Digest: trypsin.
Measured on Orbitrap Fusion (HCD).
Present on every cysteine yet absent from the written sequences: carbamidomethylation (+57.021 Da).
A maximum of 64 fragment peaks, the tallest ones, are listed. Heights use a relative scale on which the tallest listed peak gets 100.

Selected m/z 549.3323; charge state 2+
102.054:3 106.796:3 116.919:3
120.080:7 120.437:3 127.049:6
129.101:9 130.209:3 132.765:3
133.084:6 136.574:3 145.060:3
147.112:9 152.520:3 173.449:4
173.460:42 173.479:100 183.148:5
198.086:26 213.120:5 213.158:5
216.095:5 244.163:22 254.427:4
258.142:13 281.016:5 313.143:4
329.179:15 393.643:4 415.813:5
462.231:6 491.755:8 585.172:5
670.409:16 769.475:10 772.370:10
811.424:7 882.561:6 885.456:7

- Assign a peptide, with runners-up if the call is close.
  1) [+43.0058]-TALVLEALPK [0.85]

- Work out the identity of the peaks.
  immonium E = 102.054 | y1-18 = 129.101 | b1 = 145.060 | y1 = 147.112 | b2-18 = 198.086 | b2 = 216.095 | y2 = 244.163 | b3 = 329.179 | y6 = 670.409 | y7 = 769.475 | y8 = 882.561

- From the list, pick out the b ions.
  b1, b2 and b3.

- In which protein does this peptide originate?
  Polypeptide N-acetylgalactosaminyltransferase 3 (ROHU_035745, A0A498L6I4), residues 379 to 388 (other genes whose proteins hold it: 2).

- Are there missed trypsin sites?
  No missed cleavages.

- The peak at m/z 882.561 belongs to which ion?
  The ion at m/z 882.561 is y8, corresponding to the last 8 residues (LVLEALPK), charge 1+.